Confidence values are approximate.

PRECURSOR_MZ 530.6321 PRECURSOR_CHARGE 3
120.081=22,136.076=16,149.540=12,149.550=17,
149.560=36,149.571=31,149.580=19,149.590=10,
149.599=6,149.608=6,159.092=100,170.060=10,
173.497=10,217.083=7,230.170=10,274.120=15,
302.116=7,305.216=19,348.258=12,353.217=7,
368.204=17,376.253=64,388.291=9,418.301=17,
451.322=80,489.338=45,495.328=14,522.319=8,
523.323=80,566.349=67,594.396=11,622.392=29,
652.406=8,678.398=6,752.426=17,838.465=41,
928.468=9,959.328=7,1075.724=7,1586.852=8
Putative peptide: (tmtpro)-AFVTDWDK(tmtpro)
P(correct): 0.99
Mass error: -0.1 ppm
Intensity explained: 66%
From protein: ATPase family AAA domain-containing protein 3A (Atad3a, Q925I1)
Protein positions: 238-245
Taxon: Mus musculus
Precursor neutral mass: 1588.874 Da
Ions assigned:
- 120.08: imm. F
- 159.09: imm. W
- 217.08: int. TD
- 274.12: int. DW-CO
- 302.12: int. DW
- 305.22: intact tag
- 348.26: a1
- 368.20: y3-NH3^2+
- 376.25: b1
- 451.32: y1
- 495.33: a2
- 523.32: b2
- 566.35: y2
- 594.40: a3
- 622.39: b3
- 752.43: y3
- 838.47: b5

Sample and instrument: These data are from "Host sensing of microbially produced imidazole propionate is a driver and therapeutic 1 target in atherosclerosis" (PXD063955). Species: Mus musculus. enzyme=trypsin. MS/MS on Orbitrap Fusion, fragmentation by HCD.